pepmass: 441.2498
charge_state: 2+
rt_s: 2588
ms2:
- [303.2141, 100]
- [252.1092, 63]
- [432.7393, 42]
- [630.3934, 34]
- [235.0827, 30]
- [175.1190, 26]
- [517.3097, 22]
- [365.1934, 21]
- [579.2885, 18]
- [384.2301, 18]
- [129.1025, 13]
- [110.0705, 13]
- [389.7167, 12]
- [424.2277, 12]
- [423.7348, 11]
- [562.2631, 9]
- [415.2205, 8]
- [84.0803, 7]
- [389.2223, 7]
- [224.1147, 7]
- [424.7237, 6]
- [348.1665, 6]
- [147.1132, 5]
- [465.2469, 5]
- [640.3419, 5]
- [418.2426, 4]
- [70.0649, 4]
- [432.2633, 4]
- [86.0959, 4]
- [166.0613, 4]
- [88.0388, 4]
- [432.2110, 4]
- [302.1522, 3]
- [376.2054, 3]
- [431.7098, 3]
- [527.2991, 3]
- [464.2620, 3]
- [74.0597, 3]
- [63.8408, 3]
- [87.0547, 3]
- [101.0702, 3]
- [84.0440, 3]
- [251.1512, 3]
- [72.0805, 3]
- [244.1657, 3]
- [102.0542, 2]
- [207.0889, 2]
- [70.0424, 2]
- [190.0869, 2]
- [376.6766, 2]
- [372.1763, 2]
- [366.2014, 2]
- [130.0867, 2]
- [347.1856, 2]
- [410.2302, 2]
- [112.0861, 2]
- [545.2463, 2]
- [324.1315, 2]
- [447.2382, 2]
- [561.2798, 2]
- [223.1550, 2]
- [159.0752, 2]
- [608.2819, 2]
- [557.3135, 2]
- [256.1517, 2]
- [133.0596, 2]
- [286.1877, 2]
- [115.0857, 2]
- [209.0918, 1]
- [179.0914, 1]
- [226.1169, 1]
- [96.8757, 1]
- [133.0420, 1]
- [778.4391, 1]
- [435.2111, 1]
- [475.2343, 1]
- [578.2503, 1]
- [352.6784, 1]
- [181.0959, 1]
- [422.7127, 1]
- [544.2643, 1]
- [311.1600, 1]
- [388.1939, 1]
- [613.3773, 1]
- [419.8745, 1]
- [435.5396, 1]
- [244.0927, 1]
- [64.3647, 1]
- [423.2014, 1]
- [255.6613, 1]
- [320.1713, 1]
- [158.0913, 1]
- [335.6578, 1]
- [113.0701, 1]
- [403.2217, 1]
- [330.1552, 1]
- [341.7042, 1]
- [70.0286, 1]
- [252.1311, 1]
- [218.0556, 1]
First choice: NHIVDKR [secure]
Modifications: none
Error: -3.2 ppm
Share of listed intensity explained: 70%
Observed mass: 880.485 Da
Residues the ladder does not order: none
Peaks accounted for:
72.0805: imm(V)
84.0803: imm(K-NH3)
86.0959: imm(L/I)
87.0547: a1
88.0388: imm(D)
110.0705: imm(H)
112.0861: imm(R-NH3)
158.0913: y1-NH3
175.1190: y1
223.1550: int(HI-CO)
224.1147: a2
235.0827: b2-NH3
251.1512: int(HI)
252.1092: b2
286.1877: y2-NH3
303.2141: y2
347.1856: b3-H2O
348.1665: b3-NH3
365.1934: b3
384.2301: y6²⁺
418.2426: y3
432.7393: precursor-NH3²⁺
447.2382: b4-NH3
464.2620: b4
465.2469: int(HIVD)
517.3097: y4
561.2798: b5-H2O
562.2631: b5-NH3
579.2885: b5
630.3934: y5

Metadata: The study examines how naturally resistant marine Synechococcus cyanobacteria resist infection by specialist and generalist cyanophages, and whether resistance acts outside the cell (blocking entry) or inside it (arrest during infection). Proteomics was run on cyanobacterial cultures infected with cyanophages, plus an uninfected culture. The sample: organism: Synechococcus; treatment: cyanophage infection. Protease used: trypsin. Fragmentation: HCD; instrument: Q Exactive.